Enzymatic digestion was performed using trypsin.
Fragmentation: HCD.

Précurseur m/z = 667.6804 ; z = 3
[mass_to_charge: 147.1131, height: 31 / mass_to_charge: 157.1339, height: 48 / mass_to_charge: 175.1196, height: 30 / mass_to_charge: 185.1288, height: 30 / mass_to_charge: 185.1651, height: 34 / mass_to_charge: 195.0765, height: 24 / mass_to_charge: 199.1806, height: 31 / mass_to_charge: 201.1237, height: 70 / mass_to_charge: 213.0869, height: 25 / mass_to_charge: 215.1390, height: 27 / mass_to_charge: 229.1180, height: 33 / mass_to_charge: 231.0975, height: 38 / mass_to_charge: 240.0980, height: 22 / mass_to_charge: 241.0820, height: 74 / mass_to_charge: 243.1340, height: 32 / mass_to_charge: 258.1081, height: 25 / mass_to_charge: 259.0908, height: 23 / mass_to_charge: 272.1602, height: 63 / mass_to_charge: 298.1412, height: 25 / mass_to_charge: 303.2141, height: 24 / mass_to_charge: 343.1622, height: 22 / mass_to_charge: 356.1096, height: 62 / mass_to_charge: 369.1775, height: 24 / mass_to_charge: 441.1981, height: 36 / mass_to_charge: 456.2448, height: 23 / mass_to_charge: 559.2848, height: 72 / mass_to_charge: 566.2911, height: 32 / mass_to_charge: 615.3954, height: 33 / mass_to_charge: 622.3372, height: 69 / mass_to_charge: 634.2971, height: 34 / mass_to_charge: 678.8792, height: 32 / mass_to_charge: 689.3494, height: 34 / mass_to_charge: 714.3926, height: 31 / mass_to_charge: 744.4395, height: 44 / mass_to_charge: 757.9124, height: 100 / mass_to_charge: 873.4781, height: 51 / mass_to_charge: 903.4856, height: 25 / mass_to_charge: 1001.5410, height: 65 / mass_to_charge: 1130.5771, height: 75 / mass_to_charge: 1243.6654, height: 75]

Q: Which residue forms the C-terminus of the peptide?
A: Lysine, symbol K.

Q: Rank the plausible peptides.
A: EEDISAILEQEEQAIRK
Confidence: confident, 99%

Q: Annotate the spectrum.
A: 757.91 [y13²⁺], 1130.58 [y9], 1243.67 [y10], 241.08 [b2-H2O], 201.12 [internal IS], 622.34 [y10²⁺], 1001.54 [y8], 272.16 [internal ISA], 356.11 [b3-H2O], 873.48 [y7], 157.13 [internal AI-CO], 744.44 [y6], 231.10 [a2], 615.40 [y5], 229.12 [internal DI], 243.13 [internal LE], 678.88 [y11²⁺], 147.11 [y1], 714.39 [y12²⁺], 185.13 [internal AI], 215.14 [internal LE-CO], 258.11 [internal EQ], 303.21 [y2], 259.09 [b2], 240.10 [internal EQ-H2O]

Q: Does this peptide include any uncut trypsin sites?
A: Count: 1. Location: after R16.

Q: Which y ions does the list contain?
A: y1, y2, y5, y6, y7, y8, y9, y10, y11, y12 and y13.

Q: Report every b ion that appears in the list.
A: b2.